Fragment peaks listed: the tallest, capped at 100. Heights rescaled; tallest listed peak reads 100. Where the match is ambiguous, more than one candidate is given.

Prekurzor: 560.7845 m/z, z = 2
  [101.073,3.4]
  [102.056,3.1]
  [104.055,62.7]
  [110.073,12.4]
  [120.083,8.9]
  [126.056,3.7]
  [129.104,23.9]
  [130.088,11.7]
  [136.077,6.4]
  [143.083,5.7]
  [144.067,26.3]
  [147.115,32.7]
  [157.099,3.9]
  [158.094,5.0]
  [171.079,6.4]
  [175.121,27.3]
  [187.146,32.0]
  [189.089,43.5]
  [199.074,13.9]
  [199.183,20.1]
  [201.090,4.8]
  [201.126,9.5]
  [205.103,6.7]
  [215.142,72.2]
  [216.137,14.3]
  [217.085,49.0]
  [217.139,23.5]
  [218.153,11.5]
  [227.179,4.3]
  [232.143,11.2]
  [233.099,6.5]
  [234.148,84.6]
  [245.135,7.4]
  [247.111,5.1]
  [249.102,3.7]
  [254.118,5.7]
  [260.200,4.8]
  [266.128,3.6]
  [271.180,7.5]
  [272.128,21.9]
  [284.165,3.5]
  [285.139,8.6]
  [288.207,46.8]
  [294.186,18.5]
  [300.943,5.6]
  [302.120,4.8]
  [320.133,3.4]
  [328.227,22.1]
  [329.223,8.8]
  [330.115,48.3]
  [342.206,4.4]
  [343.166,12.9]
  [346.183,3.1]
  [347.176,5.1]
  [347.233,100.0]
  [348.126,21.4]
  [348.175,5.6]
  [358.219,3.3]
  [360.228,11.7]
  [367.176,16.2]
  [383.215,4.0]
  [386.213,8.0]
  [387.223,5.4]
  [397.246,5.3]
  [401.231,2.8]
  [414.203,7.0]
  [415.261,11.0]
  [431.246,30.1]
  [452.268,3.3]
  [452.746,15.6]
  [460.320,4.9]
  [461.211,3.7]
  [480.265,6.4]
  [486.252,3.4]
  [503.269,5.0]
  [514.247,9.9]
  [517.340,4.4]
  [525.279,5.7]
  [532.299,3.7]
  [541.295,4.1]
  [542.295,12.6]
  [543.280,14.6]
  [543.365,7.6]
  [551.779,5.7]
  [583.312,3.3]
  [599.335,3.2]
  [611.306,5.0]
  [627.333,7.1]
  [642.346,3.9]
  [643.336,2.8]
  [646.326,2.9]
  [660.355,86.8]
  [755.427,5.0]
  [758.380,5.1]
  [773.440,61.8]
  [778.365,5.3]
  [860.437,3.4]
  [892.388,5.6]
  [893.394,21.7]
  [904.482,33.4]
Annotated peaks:
147.12 y1
294.19 y2
431.25 y3
660.36 y5
773.44 y6
387.22 y6²⁺
904.48 y7
452.75 y7²⁺
503.27 y8²⁺
217.09 b2
348.13 b3
461.21 b4
129.10 y1-H2O
130.09 y1-NH3
541.30 y4-H2O
642.35 y5-H2O
755.43 y6-H2O
199.07 b2-H2O
330.12 b3-H2O
189.09 a2
320.13 a3
551.78 p-H2O²⁺
346.18 int TMI
367.18 int TQH
480.27 int ITQH
514.25 int TQHF
101.07 immonium Q
104.06 immonium M
110.07 immonium H
120.08 immonium F
Putative IDs:
1. DTMITQHFK (firm, 99%)
Mods: none
Formula: C49H77N13O15S
Monoisotopic mass: 1119.5383 Da
Cleavages seen: 7 of 8
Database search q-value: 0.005

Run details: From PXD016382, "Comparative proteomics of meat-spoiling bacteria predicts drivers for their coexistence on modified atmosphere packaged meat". Conditions of this sample: material: bacterial cells; medium: meat simulation medium; time: exponential growth phase. Protein cleavage by trypsin. Fragmentation by HCD; spectra measured on Q Exactive HF-X.